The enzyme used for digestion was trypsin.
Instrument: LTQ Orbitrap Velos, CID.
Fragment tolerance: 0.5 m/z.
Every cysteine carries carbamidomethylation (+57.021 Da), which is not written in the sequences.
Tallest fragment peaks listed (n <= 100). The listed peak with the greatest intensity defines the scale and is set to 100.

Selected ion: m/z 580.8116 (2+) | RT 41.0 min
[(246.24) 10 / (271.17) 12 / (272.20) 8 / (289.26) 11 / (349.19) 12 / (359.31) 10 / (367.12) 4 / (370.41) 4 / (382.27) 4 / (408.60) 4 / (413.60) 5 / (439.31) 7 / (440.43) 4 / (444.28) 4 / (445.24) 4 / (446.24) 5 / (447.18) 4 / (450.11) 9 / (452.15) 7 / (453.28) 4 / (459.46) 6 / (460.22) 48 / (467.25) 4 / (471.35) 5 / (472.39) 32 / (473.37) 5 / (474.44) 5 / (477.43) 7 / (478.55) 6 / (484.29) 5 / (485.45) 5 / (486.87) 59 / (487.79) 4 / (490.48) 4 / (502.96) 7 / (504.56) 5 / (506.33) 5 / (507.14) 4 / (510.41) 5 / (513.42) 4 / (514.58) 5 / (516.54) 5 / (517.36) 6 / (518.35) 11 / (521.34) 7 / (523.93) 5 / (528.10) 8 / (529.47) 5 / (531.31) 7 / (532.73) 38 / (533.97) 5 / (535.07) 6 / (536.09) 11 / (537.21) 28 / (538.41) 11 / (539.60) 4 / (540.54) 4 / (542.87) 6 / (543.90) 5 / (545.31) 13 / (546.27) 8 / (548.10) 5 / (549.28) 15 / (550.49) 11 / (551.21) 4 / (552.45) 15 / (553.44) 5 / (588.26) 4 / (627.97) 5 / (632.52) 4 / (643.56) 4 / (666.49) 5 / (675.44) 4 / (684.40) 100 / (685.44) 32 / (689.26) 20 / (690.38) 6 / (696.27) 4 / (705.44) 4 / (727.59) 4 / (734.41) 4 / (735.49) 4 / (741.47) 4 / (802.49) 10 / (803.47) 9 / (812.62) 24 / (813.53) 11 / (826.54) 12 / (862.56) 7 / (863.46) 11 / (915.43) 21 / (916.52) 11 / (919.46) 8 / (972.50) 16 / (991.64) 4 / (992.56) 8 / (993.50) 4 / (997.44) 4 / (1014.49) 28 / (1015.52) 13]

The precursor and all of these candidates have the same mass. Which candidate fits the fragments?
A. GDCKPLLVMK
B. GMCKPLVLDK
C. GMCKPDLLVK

Selected: C, GMCKPDLLVK. Count of matched b and y ions: 3 for A, 10 for B and 14 for C.

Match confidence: near certain, 99%
Explained peaks: [(246.24, "y2"), (349.19, "b3"), (359.31, "y3"), (460.22, "b4-NH3"), (472.39, "y4"), (473.37, "y4 M+1"), (486.87, "y8^2+"), (552.45, "y9^2+"), (666.49, "y6-H2O"), (684.40, "y6"), (685.44, "y6 M+1"), (689.26, "b6"), (690.38, "b6 M+1"), (802.49, "b7"), (812.62, "y7"), (813.53, "y7 M+1"), (915.43, "b8"), (916.52, "b8 M+1"), (972.50, "y8"), (997.44, "b9-NH3"), (1014.49, "b9"), (1015.52, "b9 M+1")]